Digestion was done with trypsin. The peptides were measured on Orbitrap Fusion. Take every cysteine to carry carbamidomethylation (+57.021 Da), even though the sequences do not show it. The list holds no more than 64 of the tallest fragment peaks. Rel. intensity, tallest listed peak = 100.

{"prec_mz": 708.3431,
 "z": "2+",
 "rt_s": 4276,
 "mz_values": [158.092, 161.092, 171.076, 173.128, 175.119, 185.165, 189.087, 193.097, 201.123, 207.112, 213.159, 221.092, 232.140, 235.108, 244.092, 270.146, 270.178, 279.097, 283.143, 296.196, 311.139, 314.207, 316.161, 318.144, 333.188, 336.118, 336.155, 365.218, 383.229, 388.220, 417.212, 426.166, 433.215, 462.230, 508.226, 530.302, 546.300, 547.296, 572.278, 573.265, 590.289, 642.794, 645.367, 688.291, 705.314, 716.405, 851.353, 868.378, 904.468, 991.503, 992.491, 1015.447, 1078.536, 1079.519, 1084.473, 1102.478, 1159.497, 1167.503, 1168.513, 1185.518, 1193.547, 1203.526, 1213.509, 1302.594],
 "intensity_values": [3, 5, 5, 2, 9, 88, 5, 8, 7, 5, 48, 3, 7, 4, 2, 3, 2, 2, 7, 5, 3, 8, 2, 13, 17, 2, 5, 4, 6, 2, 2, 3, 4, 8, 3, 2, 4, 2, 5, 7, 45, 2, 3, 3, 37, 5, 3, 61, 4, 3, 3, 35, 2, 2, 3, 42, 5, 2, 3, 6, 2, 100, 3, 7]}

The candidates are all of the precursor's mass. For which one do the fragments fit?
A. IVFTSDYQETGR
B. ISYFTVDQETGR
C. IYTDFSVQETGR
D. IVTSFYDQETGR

Option D.

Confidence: confident, 99%
What each peak is:
m/z 175.12: y1
m/z 232.14: y2
m/z 333.19: y3
m/z 462.23: y4
m/z 590.29: y5
m/z 705.31: y6
m/z 868.38: y7
m/z 1015.45: y8
m/z 508.23: y8++
m/z 1102.48: y9
m/z 1203.53: y10
m/z 1302.59: y11
m/z 213.16: b2
m/z 314.21: b3
m/z 158.09: y1-NH3
m/z 316.16: y3-NH3
m/z 572.28: y5-H2O
m/z 573.27: y5-NH3
m/z 688.29: y6-NH3
m/z 851.35: y7-NH3
m/z 1084.47: y9-H2O
m/z 1185.52: y10-H2O
m/z 642.79: y11-H2O++
m/z 296.20: b3-H2O
m/z 383.23: b4-H2O
m/z 530.30: b5-H2O
m/z 185.17: a2
m/z 161.09: TS-CO internal
m/z 171.08: TS-H2O internal
m/z 173.13: VT-CO internal
m/z 189.09: TS internal
m/z 201.12: VT internal
m/z 207.11: SF-CO internal
m/z 235.11: SF internal
m/z 244.09: DQ internal
m/z 279.10: YD internal
m/z 283.14: FY-CO internal
m/z 311.14: FY internal
m/z 318.14: TSF-H2O internal
m/z 336.16: TSF internal
m/z 426.17: FYD internal